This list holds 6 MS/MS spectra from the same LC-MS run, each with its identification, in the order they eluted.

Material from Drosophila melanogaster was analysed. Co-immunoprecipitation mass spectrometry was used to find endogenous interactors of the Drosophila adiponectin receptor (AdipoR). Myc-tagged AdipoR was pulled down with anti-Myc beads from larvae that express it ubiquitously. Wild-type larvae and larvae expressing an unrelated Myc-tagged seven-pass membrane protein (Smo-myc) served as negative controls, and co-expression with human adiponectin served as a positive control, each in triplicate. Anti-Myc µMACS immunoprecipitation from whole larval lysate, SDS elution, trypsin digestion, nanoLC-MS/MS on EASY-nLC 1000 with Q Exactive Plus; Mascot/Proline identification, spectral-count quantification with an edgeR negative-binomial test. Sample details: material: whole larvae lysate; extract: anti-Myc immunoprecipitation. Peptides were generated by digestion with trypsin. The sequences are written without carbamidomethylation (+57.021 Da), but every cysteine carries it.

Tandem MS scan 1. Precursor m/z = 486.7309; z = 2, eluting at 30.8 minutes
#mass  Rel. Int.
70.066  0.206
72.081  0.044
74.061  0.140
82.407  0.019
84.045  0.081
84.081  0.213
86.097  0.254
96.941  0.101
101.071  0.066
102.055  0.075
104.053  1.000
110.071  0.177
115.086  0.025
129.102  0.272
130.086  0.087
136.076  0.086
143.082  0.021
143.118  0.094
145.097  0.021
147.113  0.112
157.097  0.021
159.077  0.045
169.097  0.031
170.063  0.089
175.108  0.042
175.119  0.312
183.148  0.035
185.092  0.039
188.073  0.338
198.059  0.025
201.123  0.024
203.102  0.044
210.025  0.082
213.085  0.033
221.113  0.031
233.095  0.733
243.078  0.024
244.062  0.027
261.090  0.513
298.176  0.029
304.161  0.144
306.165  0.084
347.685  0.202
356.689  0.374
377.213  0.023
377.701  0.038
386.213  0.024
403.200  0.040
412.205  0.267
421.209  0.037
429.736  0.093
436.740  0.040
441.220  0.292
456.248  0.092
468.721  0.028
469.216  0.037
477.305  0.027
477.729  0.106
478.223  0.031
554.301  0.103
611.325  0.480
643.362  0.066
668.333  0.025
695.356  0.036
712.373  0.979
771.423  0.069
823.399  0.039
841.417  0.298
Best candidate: METGLHER, high
Matched peaks: 74.061 (imm(T)), 84.045 (imm(E-H2O)), 86.097 (imm(L/I)), 102.055 (imm(E)), 104.053 (imm(M)), 110.071 (imm(H)), 159.077 (internal TG), 175.119 (y1), 233.095 (a2), 243.078 (b2-H2O), 261.090 (b2), 304.161 (y2), 306.165 (y5²⁺), 347.685 (y6-H2O²⁺), 356.689 (y6²⁺), 412.205 (y7-H2O²⁺), 421.209 (y7²⁺), 441.220 (y3), 477.729 (parent-H2O²⁺), 478.223 (parent-NH3²⁺), 554.301 (y4), 611.325 (y5), 712.373 (y6), 823.399 (y7-H2O), 841.417 (y7)

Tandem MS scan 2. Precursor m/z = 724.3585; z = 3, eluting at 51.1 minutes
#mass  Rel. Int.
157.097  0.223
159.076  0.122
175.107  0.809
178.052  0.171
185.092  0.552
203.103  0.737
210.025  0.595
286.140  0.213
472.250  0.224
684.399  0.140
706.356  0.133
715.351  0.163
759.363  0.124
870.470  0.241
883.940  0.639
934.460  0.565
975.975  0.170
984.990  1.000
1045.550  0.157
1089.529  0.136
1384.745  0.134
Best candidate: TTTTSTRPDQPDGEVLHTSK, fairly high
Matched peaks: 175.107 (a2), 185.092 (b2-H2O), 203.103 (b2), 286.140 (b3-H2O), 472.250 (y4), 684.399 (y6), 870.470 (y8), 883.940 (y16²⁺), 934.460 (y17²⁺), 975.975 (y18-H2O²⁺), 984.990 (y18²⁺), 1089.529 (b10)

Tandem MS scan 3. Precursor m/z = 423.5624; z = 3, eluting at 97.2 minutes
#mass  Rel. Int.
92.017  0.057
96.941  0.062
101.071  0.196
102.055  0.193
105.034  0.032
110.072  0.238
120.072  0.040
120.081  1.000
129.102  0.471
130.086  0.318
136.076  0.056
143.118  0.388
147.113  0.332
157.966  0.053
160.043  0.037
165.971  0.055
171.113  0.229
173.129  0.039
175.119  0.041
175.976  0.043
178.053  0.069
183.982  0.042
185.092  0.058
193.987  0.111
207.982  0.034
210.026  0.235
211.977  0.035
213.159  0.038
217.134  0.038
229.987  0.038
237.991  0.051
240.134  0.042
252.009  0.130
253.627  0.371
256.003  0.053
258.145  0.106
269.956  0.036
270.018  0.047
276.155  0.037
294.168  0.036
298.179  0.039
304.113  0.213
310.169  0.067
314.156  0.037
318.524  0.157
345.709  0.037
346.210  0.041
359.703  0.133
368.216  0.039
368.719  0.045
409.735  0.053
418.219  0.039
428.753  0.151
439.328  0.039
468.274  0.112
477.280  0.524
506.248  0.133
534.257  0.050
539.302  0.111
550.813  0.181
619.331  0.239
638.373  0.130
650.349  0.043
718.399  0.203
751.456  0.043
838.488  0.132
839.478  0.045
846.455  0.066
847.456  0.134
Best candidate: HRPDLVQFEK, high
Matched peaks: 101.071 (imm(Q)), 102.055 (imm(E)), 110.072 (imm(H)), 120.081 (imm(F)), 129.102 (y1-H2O), 130.086 (y1-NH3), 147.113 (y1), 253.627 (b4²⁺), 258.145 (y2-H2O), 276.155 (y2), 294.168 (b2), 310.169 (b5²⁺), 359.703 (b6²⁺), 506.248 (b4), 534.257 (y4-NH3), 619.331 (b5), 650.349 (y5), 718.399 (b6), 846.455 (b7)

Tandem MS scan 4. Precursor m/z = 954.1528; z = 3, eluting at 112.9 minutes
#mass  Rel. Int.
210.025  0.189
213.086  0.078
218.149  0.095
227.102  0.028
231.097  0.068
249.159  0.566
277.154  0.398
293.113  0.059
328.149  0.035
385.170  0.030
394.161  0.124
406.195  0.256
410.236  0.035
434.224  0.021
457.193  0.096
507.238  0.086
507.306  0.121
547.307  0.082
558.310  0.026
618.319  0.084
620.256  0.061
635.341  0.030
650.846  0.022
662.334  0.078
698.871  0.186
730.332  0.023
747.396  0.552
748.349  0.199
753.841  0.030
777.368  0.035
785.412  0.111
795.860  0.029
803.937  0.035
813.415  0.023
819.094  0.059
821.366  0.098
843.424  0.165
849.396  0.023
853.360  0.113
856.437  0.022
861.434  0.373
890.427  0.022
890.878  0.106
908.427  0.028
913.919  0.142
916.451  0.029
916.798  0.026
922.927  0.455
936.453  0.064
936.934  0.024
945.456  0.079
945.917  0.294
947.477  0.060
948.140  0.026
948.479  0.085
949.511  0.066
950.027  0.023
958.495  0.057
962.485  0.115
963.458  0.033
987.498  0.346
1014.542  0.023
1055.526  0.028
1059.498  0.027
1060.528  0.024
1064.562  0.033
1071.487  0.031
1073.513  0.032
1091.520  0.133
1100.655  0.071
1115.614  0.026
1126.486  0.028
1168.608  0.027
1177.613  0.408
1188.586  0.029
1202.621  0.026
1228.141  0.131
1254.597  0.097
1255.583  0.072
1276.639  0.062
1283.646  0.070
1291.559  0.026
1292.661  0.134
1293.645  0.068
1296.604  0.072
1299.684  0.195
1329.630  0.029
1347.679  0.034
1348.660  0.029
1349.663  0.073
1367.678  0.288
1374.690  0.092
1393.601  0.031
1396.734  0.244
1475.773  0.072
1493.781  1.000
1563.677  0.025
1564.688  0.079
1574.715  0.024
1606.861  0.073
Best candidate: IYETPETEYKIPPPSKPLDDLSEAK, high
Matched peaks: 213.086 (internal ET-H2O), 218.149 (y2), 227.102 (internal PE), 231.097 (internal ET), 249.159 (a2), 277.154 (b2), 293.113 (internal YE), 328.149 (internal ETP), 394.161 (internal YET), 406.195 (b3), 434.224 (y4), 457.193 (internal ETPE), 507.238 (b4), 547.307 (y5), 558.310 (y10²⁺), 620.256 (internal PETEY), 662.334 (y6), 698.871 (y13²⁺), 747.396 (y14²⁺), 748.349 (internal PETEYK), 777.368 (y7), 803.937 (y15²⁺), 819.094 (y22³⁺), 948.140 (parent-H2O³⁺), 948.479 (parent-NH3³⁺), 949.511 (y17²⁺), 987.498 (y9), 1064.562 (y19²⁺), 1115.614 (y10), 1126.486 (b9), 1168.608 (y21-H2O²⁺), 1177.613 (y21²⁺), 1202.621 (y11), 1228.141 (y22²⁺), 1254.597 (b10), 1283.646 (y23-H2O²⁺), 1292.661 (y23²⁺), 1299.684 (y12), 1348.660 (b24-H2O²⁺), 1349.663 (b11-H2O), 1367.678 (b11), 1396.734 (y13), 1475.773 (y14-H2O), 1493.781 (y14), 1606.861 (y15)

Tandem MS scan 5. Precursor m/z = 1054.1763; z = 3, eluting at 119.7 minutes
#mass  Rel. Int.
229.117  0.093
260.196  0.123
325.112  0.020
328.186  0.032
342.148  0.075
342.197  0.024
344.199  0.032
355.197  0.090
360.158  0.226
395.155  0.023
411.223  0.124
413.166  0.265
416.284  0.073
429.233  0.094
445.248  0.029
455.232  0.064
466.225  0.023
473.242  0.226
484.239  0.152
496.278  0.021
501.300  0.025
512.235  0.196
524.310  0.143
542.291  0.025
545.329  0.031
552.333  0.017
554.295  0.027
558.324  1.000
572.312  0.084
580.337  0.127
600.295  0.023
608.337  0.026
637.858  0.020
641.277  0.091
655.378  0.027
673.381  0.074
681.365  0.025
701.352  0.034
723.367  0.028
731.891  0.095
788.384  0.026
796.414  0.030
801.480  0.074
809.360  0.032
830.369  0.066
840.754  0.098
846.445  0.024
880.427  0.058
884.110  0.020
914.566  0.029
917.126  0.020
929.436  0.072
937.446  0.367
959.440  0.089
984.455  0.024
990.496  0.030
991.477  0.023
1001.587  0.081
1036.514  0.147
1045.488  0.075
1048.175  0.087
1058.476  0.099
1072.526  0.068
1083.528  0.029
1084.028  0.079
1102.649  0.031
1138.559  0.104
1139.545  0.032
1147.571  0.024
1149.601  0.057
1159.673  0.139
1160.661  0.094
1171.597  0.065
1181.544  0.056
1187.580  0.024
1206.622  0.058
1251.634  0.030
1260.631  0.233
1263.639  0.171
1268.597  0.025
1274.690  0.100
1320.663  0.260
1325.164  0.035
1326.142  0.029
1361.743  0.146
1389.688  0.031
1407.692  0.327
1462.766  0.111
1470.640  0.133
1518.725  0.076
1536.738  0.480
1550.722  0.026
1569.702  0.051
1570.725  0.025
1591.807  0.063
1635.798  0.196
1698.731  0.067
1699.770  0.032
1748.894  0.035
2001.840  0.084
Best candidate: [Gln->pyro-Glu]-QVSDVEPEKWSSDVETSDGTSIKQEGVLK, high
Matched peaks: 260.196 (y2), 328.186 (y6-H2O²⁺), 355.197 (internal PEK), 395.155 (b4-H2O), 413.166 (b4), 416.284 (y4), 484.239 (a5), 501.300 (y9²⁺), 512.235 (b5), 545.329 (y5), 580.337 (y11²⁺), 637.858 (y12²⁺), 641.277 (b6), 655.378 (y6-H2O), 673.381 (y6), 681.365 (y13²⁺), 723.367 (y14-NH3²⁺), 731.891 (y14²⁺), 796.414 (y15²⁺), 801.480 (y7), 914.566 (y8), 990.496 (y19²⁺), 1001.587 (y9), 1048.175 (parent-H2O³⁺), 1083.528 (y20²⁺), 1102.649 (y10), 1138.559 (y21-H2O²⁺), 1147.571 (y21²⁺), 1159.673 (y11), 1181.544 (b10), 1251.634 (y23-H2O²⁺), 1260.631 (y23²⁺), 1268.597 (b11), 1274.690 (y12), 1325.164 (y24²⁺), 1361.743 (y13), 1462.766 (y14), 1470.640 (b13), 1569.702 (b14), 1591.807 (y15), 1698.731 (b15), 2001.840 (b18)

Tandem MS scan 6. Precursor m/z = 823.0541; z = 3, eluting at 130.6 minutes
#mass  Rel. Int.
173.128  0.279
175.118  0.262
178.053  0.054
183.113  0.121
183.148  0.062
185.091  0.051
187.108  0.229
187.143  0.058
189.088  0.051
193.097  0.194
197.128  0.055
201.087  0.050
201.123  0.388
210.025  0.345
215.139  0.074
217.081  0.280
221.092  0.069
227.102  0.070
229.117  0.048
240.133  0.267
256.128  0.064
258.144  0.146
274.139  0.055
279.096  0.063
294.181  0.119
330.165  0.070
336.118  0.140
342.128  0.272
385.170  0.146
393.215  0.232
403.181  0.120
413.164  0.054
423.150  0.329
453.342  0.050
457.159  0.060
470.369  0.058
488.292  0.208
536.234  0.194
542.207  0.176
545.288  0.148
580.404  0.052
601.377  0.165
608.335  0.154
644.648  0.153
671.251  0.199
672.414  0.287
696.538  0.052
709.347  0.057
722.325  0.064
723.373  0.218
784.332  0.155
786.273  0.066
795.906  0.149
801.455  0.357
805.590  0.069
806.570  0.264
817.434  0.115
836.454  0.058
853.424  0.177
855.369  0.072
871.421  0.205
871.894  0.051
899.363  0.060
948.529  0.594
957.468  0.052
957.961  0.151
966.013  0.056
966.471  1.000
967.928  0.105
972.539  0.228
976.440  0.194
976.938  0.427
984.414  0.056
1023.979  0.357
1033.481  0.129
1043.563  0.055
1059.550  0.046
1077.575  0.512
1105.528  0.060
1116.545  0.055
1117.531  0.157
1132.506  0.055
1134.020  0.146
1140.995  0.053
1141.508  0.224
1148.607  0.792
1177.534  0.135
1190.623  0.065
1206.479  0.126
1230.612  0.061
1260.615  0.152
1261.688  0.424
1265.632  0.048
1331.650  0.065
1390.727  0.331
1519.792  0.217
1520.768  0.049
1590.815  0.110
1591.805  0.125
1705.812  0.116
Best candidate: LSGYDPEDAEELAEFEALNAKR, fairly high
Matched peaks: 173.128 (a2), 175.118 (y1), 183.113 (b2-H2O), 193.097 (internal GY-CO), 201.087 (internal AE), 201.123 (b2), 221.092 (internal GY), 227.102 (internal PE), 240.133 (b3-H2O), 258.144 (b3), 279.096 (internal YD), 336.118 (internal GYD), 342.128 (internal DPE), 413.164 (internal PEDA), 423.150 (internal SGYD), 457.159 (internal DPED), 488.292 (y4), 536.234 (b5), 542.207 (internal PEDAE), 601.377 (y5), 671.251 (internal PEDAEE), 672.414 (y6), 795.906 (y14²⁺), 801.455 (y7), 853.424 (y15²⁺), 948.529 (y8), 957.468 (y17-H2O²⁺), 957.961 (y17-NH3²⁺), 966.471 (y17²⁺), 1023.979 (y18²⁺), 1059.550 (y9-H2O), 1077.575 (y9), 1105.528 (y19²⁺), 1134.020 (y20²⁺), 1148.607 (y10), 1177.534 (y21²⁺), 1206.479 (b11), 1261.688 (y11), 1390.727 (y12), 1519.792 (y13), 1590.815 (y14), 1705.812 (y15)